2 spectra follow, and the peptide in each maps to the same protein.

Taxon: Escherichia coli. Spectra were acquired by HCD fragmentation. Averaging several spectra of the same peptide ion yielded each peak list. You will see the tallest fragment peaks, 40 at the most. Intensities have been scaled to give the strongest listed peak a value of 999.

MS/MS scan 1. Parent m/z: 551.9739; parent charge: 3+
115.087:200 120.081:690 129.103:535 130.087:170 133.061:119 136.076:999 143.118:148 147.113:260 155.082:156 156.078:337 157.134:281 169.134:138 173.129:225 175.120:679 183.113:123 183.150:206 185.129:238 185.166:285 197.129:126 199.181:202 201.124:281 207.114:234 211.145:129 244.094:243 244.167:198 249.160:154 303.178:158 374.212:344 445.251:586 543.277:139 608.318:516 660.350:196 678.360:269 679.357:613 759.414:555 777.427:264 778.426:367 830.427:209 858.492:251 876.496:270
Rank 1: EALVHQVVVAYAAGAR
Certainty: high, 99%
Close rivals: none in contention
Peak annotations: 136.076 [immonium Y]; 157.134 [AL-CO internal]; 175.120 [y1+]; 185.129 [AL internal]; 303.178 [y3+]; 374.212 [y4+]; 445.251 [y5+]; 608.318 [y6+]; 660.350 [b6-H2O+]; 678.360 [b6+]; 679.357 [y7+]; 759.414 [b7-H2O+]; 777.427 [b7+]; 778.426 [y8+]; 858.492 [b8-H2O+]; 876.496 [b8+]

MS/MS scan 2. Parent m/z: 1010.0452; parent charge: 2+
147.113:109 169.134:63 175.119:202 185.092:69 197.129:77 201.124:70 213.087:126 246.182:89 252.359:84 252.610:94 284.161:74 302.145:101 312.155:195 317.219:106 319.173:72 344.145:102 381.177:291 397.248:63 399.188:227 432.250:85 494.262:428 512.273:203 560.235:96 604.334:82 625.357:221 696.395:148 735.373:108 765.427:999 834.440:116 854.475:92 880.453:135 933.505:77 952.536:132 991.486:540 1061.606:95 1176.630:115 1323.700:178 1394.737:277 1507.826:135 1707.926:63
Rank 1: DPVSLIAFDKVVMTADAVK
Certainty: high, 99%
Close rivals: none in contention
Peak annotations: 147.113 [y1+]; 169.134 [PV-CO internal]; 185.092 [a2+]; 197.129 [PV internal]; 201.124 [SL internal]; 213.087 [b2+]; 246.182 [y2+]; 284.161 [a3+]; 312.155 [b3+]; 317.219 [y3+]; 381.177 [b4-H2O+]; 397.248 [PVSL internal]; 399.188 [b4+]; 432.250 [y4+]; 494.262 [b5-H2O+]; 512.273 [b5+]; 604.334 [y6+]; 625.357 [b6+]; 696.395 [b7+]; 735.373 [y7+]; 834.440 [y8+]; 854.475 [y16++]; 933.505 [y9+]; 952.536 [y18++]; 1061.606 [y10+]; 1176.630 [y11+]; 1323.700 [y12+]; 1394.737 [y13+]; 1507.826 [y14+]; 1707.926 [y16+]

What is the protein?
Large ribosomal subunit protein uL4 (rplD, P60723).

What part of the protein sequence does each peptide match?
EALVHQVVVAYAAGAR (25-40), DPVSLIAFDKVVMTADAVK (176-194).

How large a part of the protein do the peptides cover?
17% of the protein: 35 of 201 residues.